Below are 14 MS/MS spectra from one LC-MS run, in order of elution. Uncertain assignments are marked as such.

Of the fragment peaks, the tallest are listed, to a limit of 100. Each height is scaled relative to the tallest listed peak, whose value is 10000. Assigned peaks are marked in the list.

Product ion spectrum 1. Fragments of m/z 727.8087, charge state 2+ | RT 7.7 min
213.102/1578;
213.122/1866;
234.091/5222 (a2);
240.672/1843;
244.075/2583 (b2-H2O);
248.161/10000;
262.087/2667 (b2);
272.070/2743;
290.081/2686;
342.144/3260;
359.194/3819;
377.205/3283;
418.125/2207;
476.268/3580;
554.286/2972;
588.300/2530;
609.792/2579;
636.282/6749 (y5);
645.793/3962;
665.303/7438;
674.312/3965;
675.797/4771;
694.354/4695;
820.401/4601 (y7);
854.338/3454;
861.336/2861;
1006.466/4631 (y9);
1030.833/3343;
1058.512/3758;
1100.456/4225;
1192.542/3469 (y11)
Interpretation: C[Carbamidomethyl]TGEGEALC[Carbamidomethyl]TNNK at M+1 (confidence 0.85); none of these (confidence 0.15)

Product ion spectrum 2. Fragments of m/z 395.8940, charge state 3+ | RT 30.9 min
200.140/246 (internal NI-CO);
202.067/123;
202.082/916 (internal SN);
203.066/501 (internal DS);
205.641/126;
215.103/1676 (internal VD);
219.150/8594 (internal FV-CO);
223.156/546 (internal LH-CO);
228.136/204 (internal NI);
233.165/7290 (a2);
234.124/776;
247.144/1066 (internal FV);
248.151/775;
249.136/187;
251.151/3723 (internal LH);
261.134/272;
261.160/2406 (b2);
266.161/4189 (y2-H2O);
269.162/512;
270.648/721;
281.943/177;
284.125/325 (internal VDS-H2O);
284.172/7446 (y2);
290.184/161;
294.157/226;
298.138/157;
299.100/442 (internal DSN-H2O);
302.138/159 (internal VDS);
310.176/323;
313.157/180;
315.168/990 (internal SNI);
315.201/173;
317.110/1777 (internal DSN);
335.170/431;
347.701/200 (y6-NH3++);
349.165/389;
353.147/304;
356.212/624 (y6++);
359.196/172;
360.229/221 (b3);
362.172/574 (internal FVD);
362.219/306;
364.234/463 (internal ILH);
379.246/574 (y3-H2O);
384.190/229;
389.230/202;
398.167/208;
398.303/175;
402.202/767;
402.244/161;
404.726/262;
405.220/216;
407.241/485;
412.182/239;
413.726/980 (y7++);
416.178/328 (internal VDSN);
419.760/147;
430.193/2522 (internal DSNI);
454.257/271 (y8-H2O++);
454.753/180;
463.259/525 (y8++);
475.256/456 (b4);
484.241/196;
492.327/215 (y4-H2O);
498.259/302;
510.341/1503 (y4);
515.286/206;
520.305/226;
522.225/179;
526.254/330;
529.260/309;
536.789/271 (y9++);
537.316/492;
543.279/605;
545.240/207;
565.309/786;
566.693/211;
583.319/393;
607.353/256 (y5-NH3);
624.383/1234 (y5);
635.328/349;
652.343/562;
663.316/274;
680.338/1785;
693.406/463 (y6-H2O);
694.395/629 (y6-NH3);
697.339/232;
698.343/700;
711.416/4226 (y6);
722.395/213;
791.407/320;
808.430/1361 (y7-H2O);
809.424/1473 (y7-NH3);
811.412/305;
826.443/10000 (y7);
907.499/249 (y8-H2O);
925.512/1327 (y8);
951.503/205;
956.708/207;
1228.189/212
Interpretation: LFVDSNILHK (confidence 0.99)

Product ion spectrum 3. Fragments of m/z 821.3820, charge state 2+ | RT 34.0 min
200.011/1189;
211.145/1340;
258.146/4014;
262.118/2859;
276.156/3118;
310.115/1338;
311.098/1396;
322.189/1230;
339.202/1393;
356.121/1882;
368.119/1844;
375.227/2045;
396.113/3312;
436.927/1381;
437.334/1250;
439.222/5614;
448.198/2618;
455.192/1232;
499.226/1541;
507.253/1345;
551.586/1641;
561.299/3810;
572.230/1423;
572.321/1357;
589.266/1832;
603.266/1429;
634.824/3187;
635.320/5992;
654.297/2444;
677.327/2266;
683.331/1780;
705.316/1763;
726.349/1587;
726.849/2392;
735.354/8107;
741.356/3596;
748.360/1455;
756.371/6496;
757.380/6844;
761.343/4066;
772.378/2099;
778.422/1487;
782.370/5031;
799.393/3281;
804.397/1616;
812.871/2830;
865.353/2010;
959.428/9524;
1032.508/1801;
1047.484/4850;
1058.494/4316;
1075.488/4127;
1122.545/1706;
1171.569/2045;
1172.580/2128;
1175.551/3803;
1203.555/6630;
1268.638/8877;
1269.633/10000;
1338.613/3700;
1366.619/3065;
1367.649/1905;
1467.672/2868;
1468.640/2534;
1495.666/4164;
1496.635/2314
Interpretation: unassigned

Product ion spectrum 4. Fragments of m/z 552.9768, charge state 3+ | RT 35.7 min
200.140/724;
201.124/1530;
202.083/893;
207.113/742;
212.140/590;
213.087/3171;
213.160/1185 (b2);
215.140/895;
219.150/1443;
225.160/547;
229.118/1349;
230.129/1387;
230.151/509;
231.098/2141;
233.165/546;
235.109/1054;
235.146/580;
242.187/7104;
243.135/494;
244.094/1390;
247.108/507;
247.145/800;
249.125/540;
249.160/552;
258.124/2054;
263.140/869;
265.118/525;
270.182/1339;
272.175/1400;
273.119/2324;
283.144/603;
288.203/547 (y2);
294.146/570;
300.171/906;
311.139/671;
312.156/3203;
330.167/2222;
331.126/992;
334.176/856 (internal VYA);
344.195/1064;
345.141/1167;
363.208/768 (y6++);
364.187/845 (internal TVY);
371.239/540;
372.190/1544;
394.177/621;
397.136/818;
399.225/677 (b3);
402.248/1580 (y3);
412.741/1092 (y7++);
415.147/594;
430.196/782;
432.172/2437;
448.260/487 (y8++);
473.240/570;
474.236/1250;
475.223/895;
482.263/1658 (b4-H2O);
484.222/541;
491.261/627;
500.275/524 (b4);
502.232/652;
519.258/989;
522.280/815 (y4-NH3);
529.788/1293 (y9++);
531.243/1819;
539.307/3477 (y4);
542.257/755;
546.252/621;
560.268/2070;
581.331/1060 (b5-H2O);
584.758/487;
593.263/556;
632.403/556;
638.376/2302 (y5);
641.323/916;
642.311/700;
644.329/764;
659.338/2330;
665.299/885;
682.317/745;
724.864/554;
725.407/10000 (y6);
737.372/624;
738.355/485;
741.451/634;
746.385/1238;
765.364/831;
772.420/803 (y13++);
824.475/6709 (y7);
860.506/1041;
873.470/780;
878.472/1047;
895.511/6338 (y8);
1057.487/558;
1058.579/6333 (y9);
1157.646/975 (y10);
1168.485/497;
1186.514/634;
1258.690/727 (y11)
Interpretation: IVE[Carbamidomethyl]TVYAVSVHNIR (confidence 0.40); [Carbamidomethyl]-IVETVYAVSVHNIR (confidence 0.30); none of these (confidence 0.30)
These differ only in where the modification sits.

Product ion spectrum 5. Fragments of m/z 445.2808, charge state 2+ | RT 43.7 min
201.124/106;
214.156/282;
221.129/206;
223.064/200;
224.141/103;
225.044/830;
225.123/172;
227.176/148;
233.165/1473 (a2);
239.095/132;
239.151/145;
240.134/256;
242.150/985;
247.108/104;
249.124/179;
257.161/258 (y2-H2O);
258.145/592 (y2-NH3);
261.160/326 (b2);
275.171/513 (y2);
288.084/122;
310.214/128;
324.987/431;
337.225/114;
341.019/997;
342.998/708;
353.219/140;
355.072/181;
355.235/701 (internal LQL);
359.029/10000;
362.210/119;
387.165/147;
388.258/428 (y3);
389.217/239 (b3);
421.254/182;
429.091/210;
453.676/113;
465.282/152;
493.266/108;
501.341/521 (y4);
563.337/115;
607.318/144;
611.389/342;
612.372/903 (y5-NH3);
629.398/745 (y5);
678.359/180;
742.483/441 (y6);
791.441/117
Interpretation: FLQLLQK (confidence 0.99)

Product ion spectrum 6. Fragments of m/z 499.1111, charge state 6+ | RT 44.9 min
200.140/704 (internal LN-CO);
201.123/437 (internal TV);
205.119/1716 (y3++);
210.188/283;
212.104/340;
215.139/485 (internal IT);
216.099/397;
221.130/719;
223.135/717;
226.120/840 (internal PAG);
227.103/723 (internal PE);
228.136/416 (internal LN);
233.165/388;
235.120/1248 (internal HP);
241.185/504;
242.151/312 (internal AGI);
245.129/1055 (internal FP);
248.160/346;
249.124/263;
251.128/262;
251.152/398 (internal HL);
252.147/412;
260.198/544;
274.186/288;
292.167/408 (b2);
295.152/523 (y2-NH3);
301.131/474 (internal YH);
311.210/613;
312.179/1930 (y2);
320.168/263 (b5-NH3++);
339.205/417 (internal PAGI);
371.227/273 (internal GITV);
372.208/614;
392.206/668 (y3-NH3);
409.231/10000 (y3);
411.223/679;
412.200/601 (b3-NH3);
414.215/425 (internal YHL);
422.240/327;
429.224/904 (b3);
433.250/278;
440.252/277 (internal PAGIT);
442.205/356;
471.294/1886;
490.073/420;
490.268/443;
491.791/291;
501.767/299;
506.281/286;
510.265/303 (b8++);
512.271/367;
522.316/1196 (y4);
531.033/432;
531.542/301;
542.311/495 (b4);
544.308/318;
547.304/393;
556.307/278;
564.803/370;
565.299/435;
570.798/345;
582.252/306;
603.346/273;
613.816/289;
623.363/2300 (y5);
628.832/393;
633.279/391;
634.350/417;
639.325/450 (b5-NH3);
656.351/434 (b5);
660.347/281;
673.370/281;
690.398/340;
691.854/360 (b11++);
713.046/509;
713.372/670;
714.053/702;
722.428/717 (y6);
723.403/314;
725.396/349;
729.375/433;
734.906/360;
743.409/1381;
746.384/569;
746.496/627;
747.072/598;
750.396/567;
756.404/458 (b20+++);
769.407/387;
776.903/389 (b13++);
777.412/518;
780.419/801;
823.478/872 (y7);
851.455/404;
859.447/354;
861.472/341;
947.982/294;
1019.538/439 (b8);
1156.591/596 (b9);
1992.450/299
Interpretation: KYHLNIYSHPELGKFPAGITVTLPHR at M+1 (confidence 0.99)

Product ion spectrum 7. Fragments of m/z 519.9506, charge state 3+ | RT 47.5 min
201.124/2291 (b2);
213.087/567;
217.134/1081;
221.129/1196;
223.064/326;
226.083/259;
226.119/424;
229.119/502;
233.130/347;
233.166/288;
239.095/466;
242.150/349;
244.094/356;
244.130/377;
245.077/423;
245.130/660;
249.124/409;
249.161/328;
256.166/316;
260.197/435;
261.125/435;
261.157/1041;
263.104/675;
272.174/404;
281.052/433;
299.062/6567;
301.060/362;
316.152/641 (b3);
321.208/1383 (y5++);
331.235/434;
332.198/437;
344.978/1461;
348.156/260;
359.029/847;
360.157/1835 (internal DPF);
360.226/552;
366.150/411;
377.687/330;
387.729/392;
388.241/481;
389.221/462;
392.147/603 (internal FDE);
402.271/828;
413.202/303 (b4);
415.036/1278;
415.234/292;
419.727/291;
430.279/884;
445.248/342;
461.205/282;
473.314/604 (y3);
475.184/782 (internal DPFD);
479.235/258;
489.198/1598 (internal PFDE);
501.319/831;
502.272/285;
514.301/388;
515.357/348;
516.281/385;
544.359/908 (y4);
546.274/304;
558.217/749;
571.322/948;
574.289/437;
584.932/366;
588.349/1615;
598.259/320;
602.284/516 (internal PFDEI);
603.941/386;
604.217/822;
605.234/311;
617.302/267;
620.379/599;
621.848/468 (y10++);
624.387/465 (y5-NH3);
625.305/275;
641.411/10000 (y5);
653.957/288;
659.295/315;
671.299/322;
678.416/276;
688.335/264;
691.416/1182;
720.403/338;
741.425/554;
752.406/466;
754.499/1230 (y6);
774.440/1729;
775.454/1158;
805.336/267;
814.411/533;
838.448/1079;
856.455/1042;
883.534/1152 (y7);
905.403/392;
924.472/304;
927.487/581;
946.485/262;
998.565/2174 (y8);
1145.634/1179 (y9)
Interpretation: SLDPFDEIPAK[Carbamidomethyl]LR (confidence 0.70); none of these (confidence 0.30)

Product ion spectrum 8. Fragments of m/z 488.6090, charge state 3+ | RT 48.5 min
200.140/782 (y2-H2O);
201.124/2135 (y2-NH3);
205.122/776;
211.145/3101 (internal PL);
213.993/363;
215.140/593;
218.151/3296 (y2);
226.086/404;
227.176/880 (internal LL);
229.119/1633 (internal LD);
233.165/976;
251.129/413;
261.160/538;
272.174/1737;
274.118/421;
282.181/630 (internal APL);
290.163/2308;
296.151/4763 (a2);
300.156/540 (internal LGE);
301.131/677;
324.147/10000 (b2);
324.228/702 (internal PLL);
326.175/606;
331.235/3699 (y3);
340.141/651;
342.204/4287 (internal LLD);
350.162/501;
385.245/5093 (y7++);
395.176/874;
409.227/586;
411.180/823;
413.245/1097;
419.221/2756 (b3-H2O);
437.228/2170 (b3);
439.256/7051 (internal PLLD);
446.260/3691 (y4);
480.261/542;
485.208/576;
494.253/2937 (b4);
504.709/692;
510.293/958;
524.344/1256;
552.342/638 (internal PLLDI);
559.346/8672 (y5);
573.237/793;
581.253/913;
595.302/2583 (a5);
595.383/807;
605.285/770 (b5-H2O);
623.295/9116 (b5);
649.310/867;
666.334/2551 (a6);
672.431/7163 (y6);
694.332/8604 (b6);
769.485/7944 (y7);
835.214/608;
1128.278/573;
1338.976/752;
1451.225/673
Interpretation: HWLGEAPLLDIAK at M+1 (confidence 0.99)

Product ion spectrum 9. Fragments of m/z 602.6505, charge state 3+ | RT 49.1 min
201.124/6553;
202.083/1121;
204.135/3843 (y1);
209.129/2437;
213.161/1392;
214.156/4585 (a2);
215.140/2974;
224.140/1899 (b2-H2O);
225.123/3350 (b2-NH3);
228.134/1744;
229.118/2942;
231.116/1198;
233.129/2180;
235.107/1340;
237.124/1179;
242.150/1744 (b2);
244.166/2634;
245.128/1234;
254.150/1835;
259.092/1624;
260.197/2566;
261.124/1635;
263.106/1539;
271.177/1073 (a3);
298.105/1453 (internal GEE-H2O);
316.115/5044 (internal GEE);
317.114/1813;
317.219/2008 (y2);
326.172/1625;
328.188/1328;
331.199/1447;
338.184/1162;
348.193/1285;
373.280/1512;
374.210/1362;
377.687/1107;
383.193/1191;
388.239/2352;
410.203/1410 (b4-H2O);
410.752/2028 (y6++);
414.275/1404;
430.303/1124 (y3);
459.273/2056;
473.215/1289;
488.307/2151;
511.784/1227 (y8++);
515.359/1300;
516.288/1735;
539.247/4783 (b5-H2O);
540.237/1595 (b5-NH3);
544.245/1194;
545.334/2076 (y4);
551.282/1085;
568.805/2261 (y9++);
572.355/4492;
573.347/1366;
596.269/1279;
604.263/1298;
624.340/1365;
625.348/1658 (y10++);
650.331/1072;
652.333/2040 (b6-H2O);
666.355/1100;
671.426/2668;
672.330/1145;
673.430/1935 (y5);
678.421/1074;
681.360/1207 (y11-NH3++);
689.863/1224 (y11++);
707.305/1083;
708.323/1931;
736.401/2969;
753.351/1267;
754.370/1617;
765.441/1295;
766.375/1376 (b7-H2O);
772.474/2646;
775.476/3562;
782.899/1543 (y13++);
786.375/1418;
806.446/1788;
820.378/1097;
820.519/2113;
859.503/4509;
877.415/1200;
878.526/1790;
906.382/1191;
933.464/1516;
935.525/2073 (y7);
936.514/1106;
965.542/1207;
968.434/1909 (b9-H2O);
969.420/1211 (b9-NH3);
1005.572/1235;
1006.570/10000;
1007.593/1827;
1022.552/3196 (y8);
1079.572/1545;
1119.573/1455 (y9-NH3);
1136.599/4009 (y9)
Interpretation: QLGEEINSDFKDILK[Carbamidomethyl] (confidence 0.50); QLGEEINSDFK[Carbamidomethyl]DILK (confidence 0.15); QLGEEINSDFKD[Carbamidomethyl]ILK (confidence 0.05); none of these (confidence 0.30)
These differ only in where the modification sits.

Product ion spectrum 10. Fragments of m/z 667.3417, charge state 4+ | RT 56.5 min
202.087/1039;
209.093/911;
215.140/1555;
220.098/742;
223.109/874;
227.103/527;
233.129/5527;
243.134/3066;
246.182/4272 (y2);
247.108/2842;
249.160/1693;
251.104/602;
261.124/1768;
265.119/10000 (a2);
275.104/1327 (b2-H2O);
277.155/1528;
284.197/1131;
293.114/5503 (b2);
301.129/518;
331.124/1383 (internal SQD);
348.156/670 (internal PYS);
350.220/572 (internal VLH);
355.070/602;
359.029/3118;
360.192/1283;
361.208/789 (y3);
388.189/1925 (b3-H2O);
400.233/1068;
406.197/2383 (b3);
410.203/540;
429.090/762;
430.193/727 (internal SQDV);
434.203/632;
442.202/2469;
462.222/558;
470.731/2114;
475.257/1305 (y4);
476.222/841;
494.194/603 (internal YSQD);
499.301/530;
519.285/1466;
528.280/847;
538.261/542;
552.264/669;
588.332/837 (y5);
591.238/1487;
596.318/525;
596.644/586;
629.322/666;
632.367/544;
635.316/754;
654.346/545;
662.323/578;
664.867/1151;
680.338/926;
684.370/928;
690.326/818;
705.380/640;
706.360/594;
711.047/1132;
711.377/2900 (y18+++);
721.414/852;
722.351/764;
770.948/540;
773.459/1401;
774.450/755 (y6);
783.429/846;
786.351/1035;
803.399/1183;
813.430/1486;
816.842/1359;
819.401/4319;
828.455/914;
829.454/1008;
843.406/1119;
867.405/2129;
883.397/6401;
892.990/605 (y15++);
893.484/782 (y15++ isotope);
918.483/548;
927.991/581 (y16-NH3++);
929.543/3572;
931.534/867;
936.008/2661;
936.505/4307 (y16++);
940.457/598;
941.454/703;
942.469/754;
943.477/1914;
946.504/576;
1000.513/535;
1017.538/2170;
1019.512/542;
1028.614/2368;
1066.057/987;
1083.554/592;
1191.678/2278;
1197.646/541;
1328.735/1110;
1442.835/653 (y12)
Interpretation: EYLEPYSQDVLHYVGVK[Carboxymethyl]INDVK (confidence 0.40); none of these (confidence 0.60)

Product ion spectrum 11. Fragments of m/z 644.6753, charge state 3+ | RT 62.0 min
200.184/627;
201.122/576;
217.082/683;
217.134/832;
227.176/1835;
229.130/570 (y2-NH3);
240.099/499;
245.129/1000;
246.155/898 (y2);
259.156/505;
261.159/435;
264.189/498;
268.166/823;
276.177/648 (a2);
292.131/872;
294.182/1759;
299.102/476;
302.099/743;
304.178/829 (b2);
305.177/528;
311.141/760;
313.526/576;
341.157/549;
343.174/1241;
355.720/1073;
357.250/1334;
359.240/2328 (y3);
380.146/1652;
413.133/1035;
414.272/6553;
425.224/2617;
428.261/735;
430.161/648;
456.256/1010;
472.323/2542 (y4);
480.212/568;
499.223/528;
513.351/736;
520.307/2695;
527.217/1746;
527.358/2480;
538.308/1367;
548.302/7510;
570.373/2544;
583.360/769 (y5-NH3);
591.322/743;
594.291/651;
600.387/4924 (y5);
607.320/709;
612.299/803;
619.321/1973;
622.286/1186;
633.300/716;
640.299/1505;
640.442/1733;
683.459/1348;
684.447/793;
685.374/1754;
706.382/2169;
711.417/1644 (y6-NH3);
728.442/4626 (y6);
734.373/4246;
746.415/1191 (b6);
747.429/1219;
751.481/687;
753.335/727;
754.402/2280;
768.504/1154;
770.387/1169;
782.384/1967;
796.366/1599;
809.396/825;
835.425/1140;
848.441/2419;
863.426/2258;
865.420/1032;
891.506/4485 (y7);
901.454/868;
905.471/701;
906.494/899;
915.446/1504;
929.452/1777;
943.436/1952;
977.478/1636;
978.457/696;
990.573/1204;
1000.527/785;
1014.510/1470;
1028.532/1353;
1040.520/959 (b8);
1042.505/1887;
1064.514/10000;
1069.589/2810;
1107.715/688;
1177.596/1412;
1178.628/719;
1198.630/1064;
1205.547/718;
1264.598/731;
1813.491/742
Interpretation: RFELTVYMYQQILAR at M+1 (confidence 0.90)

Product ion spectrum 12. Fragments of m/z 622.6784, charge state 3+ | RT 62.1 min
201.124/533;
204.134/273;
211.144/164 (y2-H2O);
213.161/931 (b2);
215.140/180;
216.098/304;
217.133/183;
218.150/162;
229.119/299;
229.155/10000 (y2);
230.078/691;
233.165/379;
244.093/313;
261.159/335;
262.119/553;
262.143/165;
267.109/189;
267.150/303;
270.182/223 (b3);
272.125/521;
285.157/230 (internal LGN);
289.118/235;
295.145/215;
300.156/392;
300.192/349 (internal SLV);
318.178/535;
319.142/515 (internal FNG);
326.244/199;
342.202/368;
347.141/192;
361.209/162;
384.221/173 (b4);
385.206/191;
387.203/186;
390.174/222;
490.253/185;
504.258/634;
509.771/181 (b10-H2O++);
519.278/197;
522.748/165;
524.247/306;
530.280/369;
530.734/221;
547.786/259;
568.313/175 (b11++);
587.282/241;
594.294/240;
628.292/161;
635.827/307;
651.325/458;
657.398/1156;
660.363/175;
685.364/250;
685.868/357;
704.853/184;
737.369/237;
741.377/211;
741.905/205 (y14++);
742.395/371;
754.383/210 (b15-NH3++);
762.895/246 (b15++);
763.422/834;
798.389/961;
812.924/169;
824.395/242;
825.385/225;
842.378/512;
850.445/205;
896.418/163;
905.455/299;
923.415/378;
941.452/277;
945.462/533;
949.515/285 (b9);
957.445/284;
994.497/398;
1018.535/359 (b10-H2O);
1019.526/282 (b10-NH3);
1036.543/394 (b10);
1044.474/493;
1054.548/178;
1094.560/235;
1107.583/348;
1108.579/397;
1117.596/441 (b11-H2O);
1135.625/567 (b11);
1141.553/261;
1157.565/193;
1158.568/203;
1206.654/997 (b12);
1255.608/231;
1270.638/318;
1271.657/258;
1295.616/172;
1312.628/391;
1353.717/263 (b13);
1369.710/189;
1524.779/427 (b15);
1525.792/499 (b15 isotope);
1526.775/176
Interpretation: VLGNSLVHESVAFNGIPL (confidence 0.99)

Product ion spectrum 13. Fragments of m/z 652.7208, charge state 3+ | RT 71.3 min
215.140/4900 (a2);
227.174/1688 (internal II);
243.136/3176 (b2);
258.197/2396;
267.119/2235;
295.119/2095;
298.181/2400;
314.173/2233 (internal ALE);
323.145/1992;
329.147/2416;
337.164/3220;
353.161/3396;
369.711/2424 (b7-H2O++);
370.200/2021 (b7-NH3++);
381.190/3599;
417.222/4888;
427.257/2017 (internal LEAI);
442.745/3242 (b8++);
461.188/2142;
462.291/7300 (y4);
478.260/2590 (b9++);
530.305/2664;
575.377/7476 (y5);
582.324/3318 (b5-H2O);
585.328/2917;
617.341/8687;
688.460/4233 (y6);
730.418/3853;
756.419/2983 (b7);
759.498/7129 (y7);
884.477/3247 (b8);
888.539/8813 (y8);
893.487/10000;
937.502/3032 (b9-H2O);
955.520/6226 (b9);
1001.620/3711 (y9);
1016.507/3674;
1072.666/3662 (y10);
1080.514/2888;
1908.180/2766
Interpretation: ELK[Carbamidomethyl]ATVGQALEAIITTIK (confidence 0.60); E[Carbamidomethyl]LKATVGQALEAIITTIK (confidence 0.05); none of these (confidence 0.35)
These differ only in where the modification sits.

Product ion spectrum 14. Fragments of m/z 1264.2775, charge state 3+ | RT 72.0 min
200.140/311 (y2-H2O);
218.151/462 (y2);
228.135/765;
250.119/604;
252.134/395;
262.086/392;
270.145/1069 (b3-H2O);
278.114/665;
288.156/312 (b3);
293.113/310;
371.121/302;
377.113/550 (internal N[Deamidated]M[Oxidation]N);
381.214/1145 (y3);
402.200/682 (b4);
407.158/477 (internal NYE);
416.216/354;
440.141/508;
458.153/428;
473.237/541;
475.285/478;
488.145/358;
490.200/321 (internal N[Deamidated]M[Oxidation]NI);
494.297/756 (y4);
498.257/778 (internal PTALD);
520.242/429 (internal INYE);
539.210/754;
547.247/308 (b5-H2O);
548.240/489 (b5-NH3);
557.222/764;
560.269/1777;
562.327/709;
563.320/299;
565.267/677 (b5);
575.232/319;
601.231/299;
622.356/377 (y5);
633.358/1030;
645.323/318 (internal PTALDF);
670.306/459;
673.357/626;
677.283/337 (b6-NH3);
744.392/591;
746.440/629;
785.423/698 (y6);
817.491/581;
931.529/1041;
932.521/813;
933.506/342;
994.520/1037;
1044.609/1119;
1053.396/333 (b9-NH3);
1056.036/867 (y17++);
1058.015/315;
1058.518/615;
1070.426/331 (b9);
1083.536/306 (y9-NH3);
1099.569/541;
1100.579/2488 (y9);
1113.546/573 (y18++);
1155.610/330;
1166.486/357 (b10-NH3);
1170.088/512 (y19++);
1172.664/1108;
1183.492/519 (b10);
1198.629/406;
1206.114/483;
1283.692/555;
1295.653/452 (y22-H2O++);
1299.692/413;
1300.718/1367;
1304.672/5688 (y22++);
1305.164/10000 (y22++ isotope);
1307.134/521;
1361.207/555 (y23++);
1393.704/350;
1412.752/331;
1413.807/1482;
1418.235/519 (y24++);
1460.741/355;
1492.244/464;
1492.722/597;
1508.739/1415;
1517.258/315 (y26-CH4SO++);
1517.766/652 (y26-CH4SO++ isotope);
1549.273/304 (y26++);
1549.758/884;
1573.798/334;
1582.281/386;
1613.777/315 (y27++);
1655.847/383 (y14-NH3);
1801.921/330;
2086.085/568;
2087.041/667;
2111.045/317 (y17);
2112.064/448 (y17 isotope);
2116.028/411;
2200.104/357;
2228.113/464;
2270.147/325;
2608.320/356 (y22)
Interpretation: SSINYEN[Deamidated]M[Oxidation]NIPTALDFYQTSLRDPAFYQLYAK (confidence 0.65); SSINYENM[Oxidation]N[Deamidated]IPTALDFYQTSLRDPAFYQLYAK (confidence 0.35)
These differ only in where the modification sits.

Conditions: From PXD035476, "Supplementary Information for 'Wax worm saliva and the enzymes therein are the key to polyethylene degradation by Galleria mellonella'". Sample species: Galleria mellonella. The study asks whether wax worm (Galleria mellonella larva) saliva and its enzymes oxidize and depolymerize polyethylene. Saliva proteins were profiled by shotgun proteomics, and fractions from size exclusion and ion exchange chromatography were analysed to narrow down candidate oxidases. The sample: material: saliva; time: larva; medium: beeswax. For digestion, trypsin was used. Instrument used: Q Exactive HF.